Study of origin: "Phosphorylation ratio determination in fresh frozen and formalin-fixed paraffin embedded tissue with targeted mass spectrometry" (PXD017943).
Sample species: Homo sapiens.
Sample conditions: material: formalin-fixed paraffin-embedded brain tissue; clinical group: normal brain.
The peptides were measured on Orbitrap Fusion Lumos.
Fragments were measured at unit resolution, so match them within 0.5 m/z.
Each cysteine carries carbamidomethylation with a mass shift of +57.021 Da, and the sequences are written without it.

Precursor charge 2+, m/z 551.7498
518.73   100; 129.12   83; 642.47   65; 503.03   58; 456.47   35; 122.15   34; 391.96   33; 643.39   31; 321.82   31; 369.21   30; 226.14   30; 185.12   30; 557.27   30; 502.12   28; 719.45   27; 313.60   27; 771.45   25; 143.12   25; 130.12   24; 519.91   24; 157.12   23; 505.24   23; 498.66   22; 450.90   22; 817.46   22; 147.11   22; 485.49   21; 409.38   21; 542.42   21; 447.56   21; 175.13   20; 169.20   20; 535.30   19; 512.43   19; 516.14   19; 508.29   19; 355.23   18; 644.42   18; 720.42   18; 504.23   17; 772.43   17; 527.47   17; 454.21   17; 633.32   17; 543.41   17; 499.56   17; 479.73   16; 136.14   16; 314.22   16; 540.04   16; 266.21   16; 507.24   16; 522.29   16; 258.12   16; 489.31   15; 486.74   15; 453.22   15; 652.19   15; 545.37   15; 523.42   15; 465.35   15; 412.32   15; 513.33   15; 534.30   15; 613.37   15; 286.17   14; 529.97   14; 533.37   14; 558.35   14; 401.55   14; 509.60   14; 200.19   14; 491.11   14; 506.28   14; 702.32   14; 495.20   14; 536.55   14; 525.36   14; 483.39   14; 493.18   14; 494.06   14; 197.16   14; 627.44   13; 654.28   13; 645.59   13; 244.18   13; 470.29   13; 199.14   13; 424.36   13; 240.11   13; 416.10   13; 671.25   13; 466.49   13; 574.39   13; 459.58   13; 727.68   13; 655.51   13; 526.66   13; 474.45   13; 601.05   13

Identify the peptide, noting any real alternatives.
SPTPSPS(ph)PPR 0.95 or SPTPS(ph)PSPPR 0.05
The doubt is over which residue is modified.

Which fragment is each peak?
175.13 (y1+ +R), 369.21 (y3+ +PP), 633.32 (y5+ +PS(ph)), 817.46 (y7+ +PS), 185.12 (b2+ +SP), 286.17 (b3+ +T), 470.29 (b5+ +PS), 535.30 (y5-H3PO4+), 719.45 (y7-H3PO4+), 258.12 (a3+), 355.23 (a4+), 157.12 (a2+ or y1-H2O+), 503.03 (parent-H3PO4++)

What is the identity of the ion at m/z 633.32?
m/z 633.32 represents y5+, namely the last 5 residues (PSPPR), charge 1+.

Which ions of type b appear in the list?
b2, b3 and b5.

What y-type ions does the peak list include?
y1, y3, y5 and y7.

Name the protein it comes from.
Serine/arginine repetitive matrix protein 1 (SRRM1, Q8IYB3), residues 791 to 800.